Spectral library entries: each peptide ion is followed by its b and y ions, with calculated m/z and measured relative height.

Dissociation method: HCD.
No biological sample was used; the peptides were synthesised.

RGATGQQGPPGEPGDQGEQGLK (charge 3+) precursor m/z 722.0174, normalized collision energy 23
286.151(2) = b6^2,
317.218(3) = y3,
350.180(3) = b7^2,
378.691(24) = b8^2,
386.215(4) = b4,
427.217(18) = b9^2,
443.236(2) = b5,
475.744(7) = b10^2,
504.254(11) = b11^2,
514.754(100) = y10^2,
568.776(78) = b12^2,
571.295(12) = b6,
579.275(2) = y11^2,
631.341(5) = y6,
645.813(3) = b14^2,
699.353(27) = b7,
703.326(3) = b15^2,
704.839(49) = y14^2,
733.350(18) = y15^2,
756.375(58) = b8,
759.400(5) = y7,
767.356(3) = b16^2,
797.379(3) = y16^2,
853.427(3) = b9,
874.427(2) = y8,
931.448(4) = y9,
1007.502(3) = b11,
1028.501(91) = y10,
1136.544(35) = b12,
1157.543(2) = y11,
1214.565(3) = y12,
1311.618(16) = y13,
1408.670(2) = y14,
1465.692(2) = y15

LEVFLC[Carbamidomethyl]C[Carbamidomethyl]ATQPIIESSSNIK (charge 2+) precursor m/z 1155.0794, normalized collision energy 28
147.113(2) = y1,
243.134(21) = b2,
260.197(3) = y2,
342.202(26) = b3,
374.240(5) = y3,
461.272(13) = y4,
489.271(17) = b4,
548.304(8) = y5,
602.355(9) = b5,
635.336(20) = y6,
762.385(8) = b6,
764.378(27) = y7,
854.406(3) = y15^2,
877.463(18) = y8,
910.948(2) = y16^2,
922.416(5) = b7,
984.482(2) = y17^2,
990.547(1) = y9,
993.453(6) = b8,
1087.599(100) = y10,
1094.501(6) = b9,
1215.658(16) = y11,
1222.559(10) = b10,
1316.706(25) = y12,
1387.743(13) = y13,
1547.773(19) = y14,
1707.804(21) = y15,
1820.888(4) = y16

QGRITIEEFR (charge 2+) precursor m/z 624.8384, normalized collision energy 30
175.119(33) = y1,
186.087(2) = b2,
322.187(100) = y2,
342.188(9) = b3,
451.230(19) = y3,
464.248(1) = b8^2,
556.320(2) = b5,
580.273(10) = y4,
669.404(3) = b6,
693.357(11) = y5,
794.404(23) = y6,
798.447(27) = b7,
907.488(20) = y7,
927.489(79) = b8,
1074.558(12) = b9

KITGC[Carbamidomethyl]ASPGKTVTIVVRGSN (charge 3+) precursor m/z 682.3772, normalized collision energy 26
133.061(36) = y1,
242.186(13) = b2,
343.234(7) = b3,
433.215(7) = y4,
500.766(12) = b10^2,
532.284(24) = y5,
551.290(41) = b11^2,
560.286(7) = b5,
600.824(51) = b12^2,
631.352(58) = y6,
651.348(18) = b13^2,
707.890(22) = b14^2,
707.904(22) = y14^2,
718.355(41) = b7,
743.423(11) = y15^2,
744.436(43) = y7,
757.424(10) = b15^2,
823.438(5) = y16^2,
845.484(100) = y8,
851.949(19) = y17^2,
872.429(20) = b9,
902.473(90) = y18^2,
944.552(32) = y9,
959.015(33) = y19^2,
1000.524(18) = b10,
1045.600(27) = y10

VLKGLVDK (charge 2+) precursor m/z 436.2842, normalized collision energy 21
147.113(14) = y1,
213.160(33) = b2,
262.140(6) = y2,
330.208(40) = y6^2,
341.255(2) = b3,
361.208(3) = y3,
386.750(32) = y7^2,
398.276(4) = b4,
474.292(2) = y4,
511.360(3) = b5,
531.314(43) = y5,
610.429(5) = b6,
659.409(100) = y6,
725.456(14) = b7,
772.493(16) = y7

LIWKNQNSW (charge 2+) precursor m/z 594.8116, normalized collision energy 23
205.097(24) = y1,
227.175(53) = b2,
292.129(18) = y2,
392.229(1) = b6^2,
406.172(4) = y3,
413.255(6) = b3,
449.251(3) = b7^2,
481.728(26) = y7^2,
492.767(14) = b8^2,
534.231(1) = y4,
538.270(9) = y8^2,
541.350(2) = b4,
648.274(6) = y5,
655.393(2) = b5,
776.369(15) = y6,
783.451(5) = b6,
897.494(11) = b7,
962.448(100) = y7,
984.526(16) = b8,
1075.532(2) = y8

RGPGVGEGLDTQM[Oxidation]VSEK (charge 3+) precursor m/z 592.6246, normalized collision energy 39
147.113(16) = y1,
214.130(3) = b2,
234.140(2) = b5^2,
262.651(3) = b6^2,
276.155(6) = y2,
327.172(3) = b7^2,
355.683(4) = b8^2,
363.187(34) = y3,
368.204(24) = b4,
412.225(2) = b9^2,
419.702(1) = y7^2,
462.256(18) = y4,
467.272(38) = b5,
469.738(1) = b10^2,
520.262(3) = b11^2,
524.294(40) = b6,
584.291(1) = b12^2,
609.291(16) = y5,
653.337(33) = b7,
657.809(1) = b13^2,
710.358(100) = b8,
737.350(8) = y6,
823.442(12) = b9,
838.398(11) = y7,
938.469(20) = b10,
953.424(16) = y8,
1039.517(2) = b11,
1066.509(1) = y9,
1123.530(2) = y10,
1167.575(2) = b12